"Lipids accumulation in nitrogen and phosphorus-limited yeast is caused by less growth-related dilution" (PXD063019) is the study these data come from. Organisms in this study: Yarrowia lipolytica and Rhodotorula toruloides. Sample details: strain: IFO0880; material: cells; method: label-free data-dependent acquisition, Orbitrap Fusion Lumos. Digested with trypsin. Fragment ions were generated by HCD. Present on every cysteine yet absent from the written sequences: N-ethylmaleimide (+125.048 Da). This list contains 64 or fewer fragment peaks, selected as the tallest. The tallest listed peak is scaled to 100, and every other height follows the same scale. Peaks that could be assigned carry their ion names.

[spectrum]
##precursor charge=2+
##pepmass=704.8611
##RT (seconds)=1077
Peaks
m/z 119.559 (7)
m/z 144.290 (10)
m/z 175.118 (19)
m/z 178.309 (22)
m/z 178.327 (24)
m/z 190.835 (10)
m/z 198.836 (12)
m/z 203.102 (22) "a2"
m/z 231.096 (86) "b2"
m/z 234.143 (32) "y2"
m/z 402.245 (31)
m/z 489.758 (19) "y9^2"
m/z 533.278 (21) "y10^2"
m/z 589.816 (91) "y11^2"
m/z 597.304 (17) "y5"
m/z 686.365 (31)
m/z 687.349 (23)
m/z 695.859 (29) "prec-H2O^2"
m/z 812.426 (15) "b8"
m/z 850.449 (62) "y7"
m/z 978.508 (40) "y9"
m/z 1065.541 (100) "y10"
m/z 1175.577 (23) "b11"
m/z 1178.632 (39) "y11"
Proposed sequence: TEISGAPRPHESK [near certain]
Modified residues: none; Molecular formula: C59H97N19O21; Theoretical neutral mass: 1407.7106 Da; Mass error: -2.1 ppm; Intensity explained: 76%; Bonds covered: 6 of 12; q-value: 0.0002; Measured neutral mass: 1407.708 Da; Order not fixed by the main ion series: T1-E2, G5-A6, P7-R8, P9-E11, S12-K13